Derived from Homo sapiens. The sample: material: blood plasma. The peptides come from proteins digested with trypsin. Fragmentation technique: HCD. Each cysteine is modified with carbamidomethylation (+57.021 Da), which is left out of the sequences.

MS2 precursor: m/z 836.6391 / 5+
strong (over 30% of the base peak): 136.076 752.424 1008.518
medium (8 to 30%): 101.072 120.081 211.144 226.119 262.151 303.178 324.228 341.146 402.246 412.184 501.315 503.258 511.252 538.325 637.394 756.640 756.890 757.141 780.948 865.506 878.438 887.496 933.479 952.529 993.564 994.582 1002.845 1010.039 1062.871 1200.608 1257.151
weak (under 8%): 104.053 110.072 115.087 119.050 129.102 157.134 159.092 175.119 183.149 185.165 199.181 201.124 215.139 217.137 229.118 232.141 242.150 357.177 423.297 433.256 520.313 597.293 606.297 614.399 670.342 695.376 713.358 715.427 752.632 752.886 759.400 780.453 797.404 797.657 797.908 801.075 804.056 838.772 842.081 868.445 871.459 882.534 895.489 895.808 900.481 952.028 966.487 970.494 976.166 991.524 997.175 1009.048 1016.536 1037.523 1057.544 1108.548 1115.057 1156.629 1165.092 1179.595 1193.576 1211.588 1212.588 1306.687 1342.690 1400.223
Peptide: PLLVDVDLQYPQDAVLALTQNHHKQYYEGSEIVVAGR (confidence 0.99)
Molecular formula: C188H292N50O58
Backbone bonds with an ion: 26 of 36
Neutral mass: 4178.159 Da
Residues the ladder does not order: P1-L2, D13-A14, T19-H22, H23-Y26, G29-E31
Assignments: y(1)+ at 175.119, y(2)+ at 232.141, y(3)+ at 303.178, y(4)+ at 402.246, y(5)+ at 501.315, y(6)+ at 614.399, y(9)+ at 887.496, y(10)+ at 1016.536, y(11)+ at 1179.595, y(15)++ at 868.445, y(19)++ at 1108.548, y(20)++ at 1165.092, y(21)++ at 1200.608, y(22)++ at 1257.151, y(23)++ at 1306.687, y(23)+++ at 871.459, y(25)+++ at 933.479, y(26)+++ at 976.166, y(27)+++ at 1008.518, y(28)+++ at 1062.871, b(2)+ at 211.144, b(3)+ at 324.228, b(4)+ at 423.297, b(5)+ at 538.325, b(6)+ at 637.394, b(7)+ at 752.424, b(8)+ at 865.506, b(9)+ at 993.564, b(10)+ at 1156.629, b(5)-H2O+ at 520.313, a(2)+ at 183.149, int. DL-CO at 201.124, int. LT at 215.139, int. PQ at 226.119, int. DL at 229.118, int. LQ at 242.150, int. PQD at 341.146, int. DLQ at 357.177, int. PQDA at 412.184, int. PQDAV at 511.252, immonium Q at 101.072, immonium H at 110.072, immonium Y at 136.076